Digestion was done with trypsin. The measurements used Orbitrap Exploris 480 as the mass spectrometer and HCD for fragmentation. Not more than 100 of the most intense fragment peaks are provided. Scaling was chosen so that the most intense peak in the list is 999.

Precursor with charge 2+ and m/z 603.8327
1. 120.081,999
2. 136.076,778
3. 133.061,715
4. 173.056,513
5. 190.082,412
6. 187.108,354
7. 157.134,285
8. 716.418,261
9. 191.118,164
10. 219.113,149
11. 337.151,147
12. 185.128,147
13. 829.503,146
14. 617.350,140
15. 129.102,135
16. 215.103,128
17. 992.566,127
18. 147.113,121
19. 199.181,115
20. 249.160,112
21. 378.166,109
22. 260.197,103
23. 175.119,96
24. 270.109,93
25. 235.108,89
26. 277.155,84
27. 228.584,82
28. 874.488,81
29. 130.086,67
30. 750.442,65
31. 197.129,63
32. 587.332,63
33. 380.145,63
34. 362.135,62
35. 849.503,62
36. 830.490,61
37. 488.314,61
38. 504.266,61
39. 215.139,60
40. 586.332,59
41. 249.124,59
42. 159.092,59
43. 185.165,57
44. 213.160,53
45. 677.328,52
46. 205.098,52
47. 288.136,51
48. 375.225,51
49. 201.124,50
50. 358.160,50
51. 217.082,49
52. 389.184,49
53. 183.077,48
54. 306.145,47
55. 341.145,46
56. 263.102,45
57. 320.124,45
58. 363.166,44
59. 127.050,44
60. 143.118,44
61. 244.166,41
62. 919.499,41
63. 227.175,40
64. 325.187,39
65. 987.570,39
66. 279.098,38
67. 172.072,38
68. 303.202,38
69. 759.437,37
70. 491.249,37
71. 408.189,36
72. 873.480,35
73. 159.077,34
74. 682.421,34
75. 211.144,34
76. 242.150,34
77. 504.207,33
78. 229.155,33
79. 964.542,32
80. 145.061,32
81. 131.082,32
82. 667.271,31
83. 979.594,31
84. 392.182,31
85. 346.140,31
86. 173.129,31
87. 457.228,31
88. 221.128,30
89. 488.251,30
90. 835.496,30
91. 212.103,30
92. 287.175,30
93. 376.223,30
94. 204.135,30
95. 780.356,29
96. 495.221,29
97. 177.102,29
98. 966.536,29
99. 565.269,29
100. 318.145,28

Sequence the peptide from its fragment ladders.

The precursor is at m/z 603.8327, its charge is 2+, and its neutral mass is 1205.651 Da.

Take water plus a proton (19.018) as the start and read the y series from the C-terminus:
y1 147.113: +128.095 = K
y2 260.197: +113.084 = L/I
y3 375.225: +115.028 = D
y4 504.266: +129.041 = E
y5 617.350: +113.084 = L/I
y6 716.418: +99.068 = V
y7 829.503: +113.085 = L/I
y8 992.566: +163.063 = Y
Going from the last y ion to the whole peptide (MH+): 214.09 = a gap that may be D + V (this step gives no order)

The b ladder begins at 1.007 (a proton) and is read from the N-terminus:
b2 215.103: +214.096 = a gap that may be D + V (this step gives no order)
b3 378.166: +163.063 = Y
b4 491.249: +113.083 = L/I

Partial sequence: [gap 214.096]YLVLEDLK. Mass does not tell L from I, so L stands for either.

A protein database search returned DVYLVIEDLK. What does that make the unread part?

214.096: DV, 214.095 by calculation
Peptide mass: 1205.654 Da (calculated).

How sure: 0.99
Peak labels: 136.08 is imm Y | 187.11 is a2+ | 716.42 is y6+ | 829.50 is y7+ | 617.35 is y5+ | 129.10 is y1-H2O+ | 215.10 is b2+ | 992.57 is y8+ | 147.11 is y1+ | 378.17 is b3+ | 260.20 is y2+ | 130.09 is y1-NH3+ | 504.27 is y4+ | 375.23 is y3+ | 358.16 is int IED | 491.25 is b4+ | 457.23 is int VIED | 376.22 is int VYL